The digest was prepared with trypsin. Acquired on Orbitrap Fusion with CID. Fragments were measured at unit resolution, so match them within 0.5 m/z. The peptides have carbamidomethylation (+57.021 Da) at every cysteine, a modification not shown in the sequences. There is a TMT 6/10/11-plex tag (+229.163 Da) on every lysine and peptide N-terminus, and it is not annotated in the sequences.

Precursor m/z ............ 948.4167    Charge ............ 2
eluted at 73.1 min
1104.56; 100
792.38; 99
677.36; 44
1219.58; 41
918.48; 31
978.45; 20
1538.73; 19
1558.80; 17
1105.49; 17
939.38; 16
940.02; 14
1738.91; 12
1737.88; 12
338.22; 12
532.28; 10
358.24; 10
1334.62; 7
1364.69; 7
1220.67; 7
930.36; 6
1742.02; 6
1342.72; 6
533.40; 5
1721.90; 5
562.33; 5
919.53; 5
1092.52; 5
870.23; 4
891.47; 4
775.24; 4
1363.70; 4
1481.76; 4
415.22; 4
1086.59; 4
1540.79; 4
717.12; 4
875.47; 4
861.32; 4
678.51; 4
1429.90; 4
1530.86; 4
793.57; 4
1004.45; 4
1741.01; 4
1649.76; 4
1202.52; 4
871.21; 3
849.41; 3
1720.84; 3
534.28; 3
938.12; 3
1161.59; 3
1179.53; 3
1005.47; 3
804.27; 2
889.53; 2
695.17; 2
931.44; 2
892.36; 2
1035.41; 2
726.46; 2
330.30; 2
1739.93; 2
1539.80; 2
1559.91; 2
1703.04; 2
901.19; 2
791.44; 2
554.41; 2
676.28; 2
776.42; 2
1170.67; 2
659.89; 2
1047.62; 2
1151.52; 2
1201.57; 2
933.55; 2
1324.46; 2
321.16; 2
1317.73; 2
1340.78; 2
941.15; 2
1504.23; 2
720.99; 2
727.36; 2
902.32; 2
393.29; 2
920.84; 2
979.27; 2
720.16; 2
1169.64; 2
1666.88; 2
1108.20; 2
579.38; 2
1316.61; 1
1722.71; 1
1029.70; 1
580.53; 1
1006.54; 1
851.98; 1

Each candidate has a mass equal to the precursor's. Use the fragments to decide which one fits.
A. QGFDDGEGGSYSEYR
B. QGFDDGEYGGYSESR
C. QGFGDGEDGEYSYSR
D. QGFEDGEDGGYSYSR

Answer: A (QGFDDGEGGSYSEYR). Counting the matched b and y ions gives 26 for A, 15 for B, 14 for C and 7 for D.

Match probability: 0.99
Peak annotations: 1104.56 y10, 792.38 b5, 677.36 b4, 1219.58 y11, 918.48 y8, 978.45 b7, 1538.73 y14, 1558.80 b13, 1105.49 y10 M+1, 939.38 precursor-H2O++, 338.22 y2, 358.24 b1, 1334.62 y12, 1220.67 y11 M+1, 1342.72 b11, 1721.90 b14, 562.33 b3, 919.53 y8 M+1, 1092.52 b9, 1481.76 y13, 415.22 b2, 1086.59 y10-H2O, 1540.79 b13-H2O, 861.32 y7, 678.51 b4 M+1, 793.57 b5 M+1, 1202.52 y11-NH3, 849.41 b6, 1161.59 b10-H2O, 1179.53 b10, 804.27 y6, 1035.41 b8, 330.30 a1, 1539.80 y14 M+1, 1559.91 b13 M+1, 554.41 y4, 979.27 b7 M+1, 1722.71 b14 M+1